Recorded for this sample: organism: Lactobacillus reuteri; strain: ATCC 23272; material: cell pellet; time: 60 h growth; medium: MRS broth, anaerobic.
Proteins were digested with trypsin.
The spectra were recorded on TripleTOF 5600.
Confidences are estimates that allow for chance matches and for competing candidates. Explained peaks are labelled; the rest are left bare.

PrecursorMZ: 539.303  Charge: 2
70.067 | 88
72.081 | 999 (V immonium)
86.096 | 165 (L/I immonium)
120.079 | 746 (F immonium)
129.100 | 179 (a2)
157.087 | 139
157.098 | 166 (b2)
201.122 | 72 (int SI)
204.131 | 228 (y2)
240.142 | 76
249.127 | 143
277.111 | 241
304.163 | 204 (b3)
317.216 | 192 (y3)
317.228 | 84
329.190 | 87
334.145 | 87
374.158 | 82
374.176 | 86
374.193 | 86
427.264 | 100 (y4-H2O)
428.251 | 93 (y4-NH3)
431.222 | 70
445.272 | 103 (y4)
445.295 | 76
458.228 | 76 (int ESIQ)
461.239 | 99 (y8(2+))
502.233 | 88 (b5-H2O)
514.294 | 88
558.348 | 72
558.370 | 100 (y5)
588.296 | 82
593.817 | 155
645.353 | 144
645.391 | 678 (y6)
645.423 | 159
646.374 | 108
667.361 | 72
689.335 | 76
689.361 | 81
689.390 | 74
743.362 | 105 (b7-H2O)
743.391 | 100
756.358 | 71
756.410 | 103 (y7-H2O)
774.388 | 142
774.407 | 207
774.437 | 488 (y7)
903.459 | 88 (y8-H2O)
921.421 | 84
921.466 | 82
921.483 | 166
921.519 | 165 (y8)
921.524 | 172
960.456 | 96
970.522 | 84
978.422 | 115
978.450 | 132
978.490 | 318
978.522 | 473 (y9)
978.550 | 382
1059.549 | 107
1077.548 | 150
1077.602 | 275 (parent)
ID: VGFESIQIGK
Probability correct: 99%
Modified residues: none | Formula: C49H80N12O15 | Calculated mass: 1076.5866 Da | Bonds covered: 8 of 9 | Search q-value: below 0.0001 | Species: Limosilactobacillus reuteri | Precursor neutral mass: 1076.591 Da